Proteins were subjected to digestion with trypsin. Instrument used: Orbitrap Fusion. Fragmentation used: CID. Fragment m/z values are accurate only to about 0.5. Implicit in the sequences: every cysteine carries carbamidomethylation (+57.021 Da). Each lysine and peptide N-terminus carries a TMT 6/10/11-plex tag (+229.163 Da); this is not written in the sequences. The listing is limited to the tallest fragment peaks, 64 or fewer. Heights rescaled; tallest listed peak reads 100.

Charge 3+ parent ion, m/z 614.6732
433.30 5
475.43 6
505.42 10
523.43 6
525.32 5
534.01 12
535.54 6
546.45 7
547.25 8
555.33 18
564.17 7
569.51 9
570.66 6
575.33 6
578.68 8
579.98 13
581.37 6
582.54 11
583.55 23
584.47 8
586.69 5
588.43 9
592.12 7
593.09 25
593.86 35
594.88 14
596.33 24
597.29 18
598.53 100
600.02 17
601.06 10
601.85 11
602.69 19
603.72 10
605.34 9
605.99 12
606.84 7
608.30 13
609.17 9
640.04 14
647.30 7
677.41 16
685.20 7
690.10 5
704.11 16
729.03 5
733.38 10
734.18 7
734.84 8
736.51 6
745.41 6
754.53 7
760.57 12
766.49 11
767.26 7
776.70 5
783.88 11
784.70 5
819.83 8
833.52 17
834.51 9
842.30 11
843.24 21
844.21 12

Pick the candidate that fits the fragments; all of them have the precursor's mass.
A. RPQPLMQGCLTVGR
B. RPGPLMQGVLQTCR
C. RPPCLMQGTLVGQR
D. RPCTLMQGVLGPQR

RPGPLMQGVLQTCR, labeled B. Count of matched b and y ions: 3 for A, 13 for B, 3 for C and 4 for D.

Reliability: 99%
Assignments:
- b7++, 505.42
- b8++, 534.01
- y4-NH3 or y9++, 547.25
- y4, 564.17
- b9++, 583.55
- b10++, 640.04
- y5, 677.41
- b11++, 704.11
- y13++, 729.03
- b12++, 754.53
- y7, 833.52